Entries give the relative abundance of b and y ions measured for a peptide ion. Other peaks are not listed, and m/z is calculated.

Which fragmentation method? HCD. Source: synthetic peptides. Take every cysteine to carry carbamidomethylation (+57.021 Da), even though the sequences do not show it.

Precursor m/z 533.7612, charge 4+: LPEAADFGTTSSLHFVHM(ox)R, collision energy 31
1) 175.119,100.0 y1+
2) 211.144,22.8 b2+
3) 230.110,8.7 y3++
4) 319.169,3.0 y7+++
5) 322.154,8.8 y2+
6) 340.187,5.8 b3+
7) 348.180,7.0 y8+++
8) 353.179,8.3 y5++
9) 377.191,2.5 y9+++
10) 410.873,2.3 y10+++
11) 411.224,16.8 b4+
12) 421.708,30.0 y6++
13) 459.213,24.4 y3+
14) 521.766,12.5 y8++
15) 558.282,22.4 y4+
16) 565.282,64.5 y9++
17) 597.288,75.0 b6+
18) 598.286,20.7 y16+++
19) 615.806,40.1 y10++
20) 666.330,21.8 y11++
21) 673.651,1.8 y18+++
22) 694.841,19.4 y12++
23) 705.350,32.9 y5+
24) 768.375,3.2 y13++
25) 801.378,17.9 b8+
26) 842.409,19.5 y6+
27) 861.407,1.6 y15++
28) 896.925,2.7 y16++
29) 955.493,0.5 y7+
30) 1042.525,5.1 y8+
31) 1090.505,0.3 b11+
32) 1129.557,0.3 y9+
33) 1230.605,0.8 y10+

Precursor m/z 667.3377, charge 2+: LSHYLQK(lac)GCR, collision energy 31
1) 175.119,94.0 y1+
2) 201.123,9.9 b2+
3) 335.150,2.2 y2+
4) 338.182,100.0 b3+
5) 392.171,9.4 y3+
6) 500.267,7.8 b8++
7) 501.246,58.0 b4+
8) 592.287,4.5 y4+
9) 614.330,25.8 b5+
10) 742.388,4.6 b6+
11) 942.504,9.6 b7+
12) 1159.556,1.0 b9+

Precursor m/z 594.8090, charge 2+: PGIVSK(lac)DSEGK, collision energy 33
1) 147.113,41.6 y1+
2) 155.081,88.8 b2+
3) 204.134,24.1 y2+
4) 268.166,68.7 b3+
5) 333.177,6.7 y3+
6) 367.234,17.6 b4+
7) 420.209,23.3 y4+
8) 535.236,23.0 y5+
9) 735.352,18.4 y6+
10) 769.409,7.3 b7+
11) 822.384,100.0 y7+
12) 921.452,89.5 y8+
13) 1034.536,24.5 y9+
14) 1091.558,59.4 y10+

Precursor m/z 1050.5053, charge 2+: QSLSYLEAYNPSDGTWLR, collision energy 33
1) 175.119,27.3 y1+
2) 216.098,16.0 b2+
3) 288.203,5.9 y2+
4) 329.182,16.6 b3+
5) 416.214,6.5 b4+
6) 474.282,7.0 y3+
7) 579.277,4.0 b5+
8) 632.352,88.9 y5+
9) 692.361,2.6 b6+
10) 747.378,7.7 y6+
11) 834.410,6.8 y7+
12) 886.418,12.7 y15++
13) 892.441,2.9 b8+
14) 931.463,100.0 y8+
15) 986.476,4.3 y17++
16) 1045.506,54.2 y9+
17) 1169.547,2.3 b10+
18) 1208.569,54.6 y10+
19) 1279.607,63.6 y11+
20) 1408.649,65.6 y12+
21) 1521.733,46.0 y13+
22) 1684.797,18.5 y14+
23) 1771.829,18.5 y15+
24) 1884.913,2.2 y16+

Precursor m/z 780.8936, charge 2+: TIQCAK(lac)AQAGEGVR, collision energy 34
1) 175.119,44.4 y1+
2) 215.139,26.2 b2+
3) 274.187,6.6 y2+
4) 331.209,23.6 y3+
5) 343.198,22.7 b3+
6) 460.251,4.6 y4+
7) 517.273,28.9 y5+
8) 588.310,36.0 y6+
9) 693.838,32.8 b13++
10) 716.369,39.9 y7+
11) 787.406,100.0 y8+
12) 845.419,42.9 b7+
13) 987.522,55.7 y9+
14) 1058.559,58.7 y10+

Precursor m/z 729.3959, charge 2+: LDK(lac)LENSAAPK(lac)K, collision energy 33
1) 147.113,6.6 y1+
2) 229.118,5.2 b2+
3) 347.229,10.1 y2+
4) 429.234,48.9 b3+
5) 444.282,100.0 y3+
6) 515.319,16.7 y4+
7) 542.318,3.4 b4+
8) 586.356,6.1 y5+
9) 615.340,1.1 y10++
10) 671.361,2.5 b5+
11) 673.388,11.6 y6+
12) 787.431,18.1 y7+
13) 872.436,1.0 b7+
14) 916.473,34.4 y8+
15) 1014.510,0.6 b9+
16) 1029.557,22.6 y9+
17) 1229.674,3.3 y10+
18) 1344.701,3.5 y11+